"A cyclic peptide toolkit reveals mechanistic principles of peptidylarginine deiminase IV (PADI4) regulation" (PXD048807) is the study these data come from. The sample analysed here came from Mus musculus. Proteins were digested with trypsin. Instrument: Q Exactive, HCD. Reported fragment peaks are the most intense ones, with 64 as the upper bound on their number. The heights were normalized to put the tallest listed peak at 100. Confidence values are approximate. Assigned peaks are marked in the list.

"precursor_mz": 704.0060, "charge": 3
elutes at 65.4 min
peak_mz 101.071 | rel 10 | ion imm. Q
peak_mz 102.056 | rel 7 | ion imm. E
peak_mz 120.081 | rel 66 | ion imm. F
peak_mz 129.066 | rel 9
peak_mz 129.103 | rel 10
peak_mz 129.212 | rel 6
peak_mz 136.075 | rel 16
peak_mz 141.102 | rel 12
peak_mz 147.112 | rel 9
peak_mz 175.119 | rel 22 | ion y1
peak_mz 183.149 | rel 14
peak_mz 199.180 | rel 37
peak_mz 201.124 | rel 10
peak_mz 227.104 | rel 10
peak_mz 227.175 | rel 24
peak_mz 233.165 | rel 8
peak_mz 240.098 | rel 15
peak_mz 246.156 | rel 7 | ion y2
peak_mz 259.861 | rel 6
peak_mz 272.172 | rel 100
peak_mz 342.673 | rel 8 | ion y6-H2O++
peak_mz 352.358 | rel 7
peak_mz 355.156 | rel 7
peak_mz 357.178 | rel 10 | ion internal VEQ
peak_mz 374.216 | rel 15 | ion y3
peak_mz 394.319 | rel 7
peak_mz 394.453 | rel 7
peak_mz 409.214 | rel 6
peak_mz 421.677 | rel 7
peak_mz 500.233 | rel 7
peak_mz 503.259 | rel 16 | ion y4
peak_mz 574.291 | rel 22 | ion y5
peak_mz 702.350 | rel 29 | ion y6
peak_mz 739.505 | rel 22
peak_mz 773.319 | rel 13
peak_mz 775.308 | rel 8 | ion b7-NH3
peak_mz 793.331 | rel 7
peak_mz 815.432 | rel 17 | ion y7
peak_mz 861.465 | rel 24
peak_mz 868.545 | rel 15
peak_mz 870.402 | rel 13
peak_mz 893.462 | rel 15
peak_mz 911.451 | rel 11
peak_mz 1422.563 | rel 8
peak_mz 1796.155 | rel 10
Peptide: NTVM[+15.9949]C[+57.0215]AVVEQFLQAEQAR
How sure: good
Modified residues: oxidation on M4 and carbamidomethylation on C5; Formula: C88H144N26O30S2; Calculated monoisotopic mass: 2108.9983 Da; Precursor mass error: -1.0 ppm; Cleavages seen: 7 of 17; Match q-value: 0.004; Protein's organism: Mus musculus